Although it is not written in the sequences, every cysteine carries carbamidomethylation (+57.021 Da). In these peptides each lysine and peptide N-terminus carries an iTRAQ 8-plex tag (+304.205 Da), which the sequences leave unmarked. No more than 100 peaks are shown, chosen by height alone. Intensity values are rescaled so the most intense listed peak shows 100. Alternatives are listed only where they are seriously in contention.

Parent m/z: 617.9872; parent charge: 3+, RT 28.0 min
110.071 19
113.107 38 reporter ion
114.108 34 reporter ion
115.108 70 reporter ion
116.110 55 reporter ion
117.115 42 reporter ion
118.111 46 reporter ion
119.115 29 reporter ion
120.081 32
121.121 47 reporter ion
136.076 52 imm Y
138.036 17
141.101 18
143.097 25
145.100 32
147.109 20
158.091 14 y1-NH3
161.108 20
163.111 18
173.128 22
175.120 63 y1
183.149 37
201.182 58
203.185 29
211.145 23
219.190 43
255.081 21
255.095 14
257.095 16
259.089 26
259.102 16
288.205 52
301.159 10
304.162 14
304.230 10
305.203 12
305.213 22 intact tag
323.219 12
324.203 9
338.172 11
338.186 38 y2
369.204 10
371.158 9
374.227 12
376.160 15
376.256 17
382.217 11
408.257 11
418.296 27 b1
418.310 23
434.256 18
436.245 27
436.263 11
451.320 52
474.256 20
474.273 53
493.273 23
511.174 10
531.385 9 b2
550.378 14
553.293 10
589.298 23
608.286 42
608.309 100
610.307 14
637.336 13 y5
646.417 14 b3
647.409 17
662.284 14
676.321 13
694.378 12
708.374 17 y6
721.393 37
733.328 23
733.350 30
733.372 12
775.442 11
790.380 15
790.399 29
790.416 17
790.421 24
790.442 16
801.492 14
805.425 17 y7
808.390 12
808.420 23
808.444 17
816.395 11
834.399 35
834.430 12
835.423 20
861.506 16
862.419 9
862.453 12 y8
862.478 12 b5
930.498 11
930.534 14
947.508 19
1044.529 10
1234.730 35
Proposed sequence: LLDESQGPAAIDYR (prob. 90%)
Calculated mass: 1850.9681 Da; Explained intensity: 28%; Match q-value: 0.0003; Precursor neutral mass: 1850.940 Da

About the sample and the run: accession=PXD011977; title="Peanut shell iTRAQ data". The specimen is from Arachis hypogaea. Recorded for this sample: run type: fraction series; material: shell; extract: high-pH reversed-phase peptide fraction; itraq channels: mixed treatment conditions. Proteins were cut into peptides with trypsin. Run on TripleTOF 5600.